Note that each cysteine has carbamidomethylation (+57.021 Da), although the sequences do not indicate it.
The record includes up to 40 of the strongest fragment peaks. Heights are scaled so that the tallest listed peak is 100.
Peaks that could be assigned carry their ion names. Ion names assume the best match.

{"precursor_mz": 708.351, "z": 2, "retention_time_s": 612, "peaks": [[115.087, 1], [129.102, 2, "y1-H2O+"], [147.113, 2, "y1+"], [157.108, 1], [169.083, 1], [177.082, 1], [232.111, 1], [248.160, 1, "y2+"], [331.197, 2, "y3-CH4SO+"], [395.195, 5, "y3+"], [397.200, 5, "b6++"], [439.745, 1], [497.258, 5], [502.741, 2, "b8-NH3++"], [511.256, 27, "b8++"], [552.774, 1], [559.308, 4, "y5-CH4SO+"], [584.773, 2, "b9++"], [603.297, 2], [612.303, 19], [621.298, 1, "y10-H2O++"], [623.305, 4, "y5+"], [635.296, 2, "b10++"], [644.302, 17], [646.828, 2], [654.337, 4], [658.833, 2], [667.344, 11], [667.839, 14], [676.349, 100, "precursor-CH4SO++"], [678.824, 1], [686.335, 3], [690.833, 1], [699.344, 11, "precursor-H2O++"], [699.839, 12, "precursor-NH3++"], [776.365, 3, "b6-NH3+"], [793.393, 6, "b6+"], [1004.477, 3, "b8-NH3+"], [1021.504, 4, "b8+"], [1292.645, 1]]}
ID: RTTRYDIDM[+15.9949]TK
Confidence in the match: 0.90
Competing matches: none found
Share of listed intensity explained: 69%; Bonds covered: 4 of 10; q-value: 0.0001; Protein match: NADH dehydrogenase [ubiquinone] iron-sulfur protein 8, mitochondrial (NDUFS8, O00217); Taxon: Homo sapiens; Measured neutral mass: 1414.687 Da; Order taken from the database: R1-D6, I7-D8

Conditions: Source species: Homo sapiens. Sample details: material: right atrium biopsy; clinical group: mitral valve regurgitation; fraction: 3. Peptides were generated by digestion with trypsin. How were the spectra acquired? On Q Exactive, using HCD.